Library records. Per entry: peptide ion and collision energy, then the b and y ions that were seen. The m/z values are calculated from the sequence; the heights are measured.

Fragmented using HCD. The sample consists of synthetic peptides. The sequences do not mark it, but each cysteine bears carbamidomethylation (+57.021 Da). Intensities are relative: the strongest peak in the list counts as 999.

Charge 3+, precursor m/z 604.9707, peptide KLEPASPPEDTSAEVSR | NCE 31
175.119 | 78 = y1
242.186 | 38 = b2
262.151 | 58 = y2
313.679 | 21 = b6^2+
361.219 | 141 = y3
362.205 | 64 = b7^2+
371.229 | 186 = b3
375.193 | 38 = y7^2+
490.262 | 263 = y4
539.319 | 76 = b5
545.754 | 136 = y10^2+
561.299 | 432 = y5
583.290 | 98 = b11^2+
594.281 | 999 = y11^2+
626.351 | 749 = b6
648.331 | 425 = y6
721.842 | 49 = y14^2+
723.404 | 70 = b7
749.379 | 200 = y7
864.406 | 232 = y8
949.499 | 95 = b9
993.448 | 127 = y9
1064.526 | 104 = b10
1090.501 | 260 = y10

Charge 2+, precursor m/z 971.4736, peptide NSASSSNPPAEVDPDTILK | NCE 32
147.113 | 69 = y1
202.082 | 286 = b2
260.197 | 119 = y2
273.119 | 229 = b3
360.151 | 150 = b4
373.281 | 37 = y3
447.183 | 49 = b5
474.329 | 102 = y4
534.215 | 34 = b6
589.356 | 13 = y5
599.322 | 62 = y11^2+
647.848 | 643 = y12^2+
648.258 | 28 = b7
686.408 | 847 = y6
745.311 | 24 = b8
801.435 | 168 = y7
900.504 | 96 = y8
913.401 | 8 = b10
1029.546 | 63 = y9
1100.583 | 69 = y10
1197.636 | 313 = y11
1294.689 | 999 = y12
1408.732 | 80 = y13
1495.764 | 57 = y14
1582.796 | 39 = y15
1669.828 | 23 = y16

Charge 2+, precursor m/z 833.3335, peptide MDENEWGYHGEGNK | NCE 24
147.113 | 150 = y1
247.075 | 204 = b2
318.177 | 225 = y3
376.117 | 177 = b3
504.241 | 587 = y5
619.203 | 336 = b5
641.300 | 381 = y6
645.779 | 251 = y11^2+
710.300 | 937 = y12^2+
767.813 | 449 = y13^2+
804.363 | 231 = y7
805.282 | 227 = b6
861.385 | 999 = y8
1047.464 | 792 = y9
1162.426 | 291 = b9
1176.507 | 123 = y10
1290.550 | 206 = y11
1348.490 | 147 = b11
1405.511 | 125 = b12
1519.554 | 172 = b13